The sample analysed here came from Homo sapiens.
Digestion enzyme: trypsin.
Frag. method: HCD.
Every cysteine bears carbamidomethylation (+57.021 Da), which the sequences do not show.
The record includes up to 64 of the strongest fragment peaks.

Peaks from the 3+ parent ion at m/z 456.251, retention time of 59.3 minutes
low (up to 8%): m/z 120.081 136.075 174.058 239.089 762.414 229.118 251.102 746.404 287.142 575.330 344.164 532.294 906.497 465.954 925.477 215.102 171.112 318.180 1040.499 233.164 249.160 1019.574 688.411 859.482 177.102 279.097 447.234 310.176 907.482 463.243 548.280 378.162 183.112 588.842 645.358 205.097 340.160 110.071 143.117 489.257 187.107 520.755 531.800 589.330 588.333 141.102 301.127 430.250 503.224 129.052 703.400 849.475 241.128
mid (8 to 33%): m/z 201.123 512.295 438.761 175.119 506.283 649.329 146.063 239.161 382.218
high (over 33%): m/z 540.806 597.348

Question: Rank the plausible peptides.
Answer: {"[Acetyl]-MLGFITRPPHR": "99%"}

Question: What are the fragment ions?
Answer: 540.806: y9++, 597.348: y10++, 512.295: y8++, 438.761: y7++, 175.119: y1, 506.283: y4, 146.063: a1, 382.218: y6++, 120.081: immonium F, 174.058: b1, 746.404: y6-NH3, 287.142: b2, 344.164: b3, 532.294: y9-NH3++, 171.112: internal LG, 318.180: internal LGF, 859.482: y7-NH3, 177.102: internal GF-CO, 645.358: y5-NH3, 205.097: internal GF, 110.071: immonium H, 143.117: internal LG-CO, 489.257: y4-NH3, 531.800: y9-H2O++, 430.250: y7-NH3++

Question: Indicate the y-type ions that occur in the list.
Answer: y1, y4, y6, y7, y8, y9 and y10.

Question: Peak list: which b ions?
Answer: b1, b2 and b3.